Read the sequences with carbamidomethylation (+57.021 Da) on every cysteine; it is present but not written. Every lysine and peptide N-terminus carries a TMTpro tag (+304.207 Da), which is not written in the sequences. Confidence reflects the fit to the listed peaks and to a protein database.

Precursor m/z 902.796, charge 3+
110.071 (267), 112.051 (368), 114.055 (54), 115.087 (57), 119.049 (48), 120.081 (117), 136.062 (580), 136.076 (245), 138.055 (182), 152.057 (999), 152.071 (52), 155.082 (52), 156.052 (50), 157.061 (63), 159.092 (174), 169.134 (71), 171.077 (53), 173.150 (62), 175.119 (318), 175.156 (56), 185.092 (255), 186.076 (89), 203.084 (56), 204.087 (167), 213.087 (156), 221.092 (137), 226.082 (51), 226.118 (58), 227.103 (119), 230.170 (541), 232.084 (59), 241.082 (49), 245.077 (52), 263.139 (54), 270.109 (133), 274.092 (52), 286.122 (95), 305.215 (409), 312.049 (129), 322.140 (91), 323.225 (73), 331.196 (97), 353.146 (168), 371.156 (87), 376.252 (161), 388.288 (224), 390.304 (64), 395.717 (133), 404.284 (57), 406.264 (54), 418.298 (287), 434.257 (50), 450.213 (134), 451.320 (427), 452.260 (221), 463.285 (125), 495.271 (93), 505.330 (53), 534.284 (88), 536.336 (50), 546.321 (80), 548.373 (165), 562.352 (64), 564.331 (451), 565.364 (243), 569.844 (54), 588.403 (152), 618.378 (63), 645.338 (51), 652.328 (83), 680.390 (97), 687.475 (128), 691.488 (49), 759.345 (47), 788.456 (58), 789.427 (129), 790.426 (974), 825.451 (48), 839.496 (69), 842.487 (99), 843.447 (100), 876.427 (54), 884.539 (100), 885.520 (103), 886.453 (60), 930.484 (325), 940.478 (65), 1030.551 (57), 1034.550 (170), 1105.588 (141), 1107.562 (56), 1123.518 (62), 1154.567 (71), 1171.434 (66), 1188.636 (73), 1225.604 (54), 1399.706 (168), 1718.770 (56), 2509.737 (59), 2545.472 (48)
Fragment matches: 136.076 imm Y, 270.109 int PDG, 305.215 intact tag, 371.156 int TPDG, 376.252 b1, 451.320 y1, 463.285 b2, 536.336 a3, 546.321 b3-H2O, 564.331 b3, 565.364 y2, 680.390 y3, 790.426 b5, 843.447 y4, 930.484 y5, 1034.550 b7, 1105.588 b8, 1188.636 b9-H2O, 1399.706 y10
Best match: ASTPEIMATTPDGTVSYDNK
Conf.: 0.99
Modifications: only the fixed ones
Share of listed intensity explained: 31%
Backbone bonds with an ion: 12 of 19
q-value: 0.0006
Order not fixed by the main ion series: P4-E5, I6-M7, P11-V15

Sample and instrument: Derived from Homo sapiens. Protease: trypsin. Fragmentation by HCD; spectra measured on Orbitrap Exploris 480.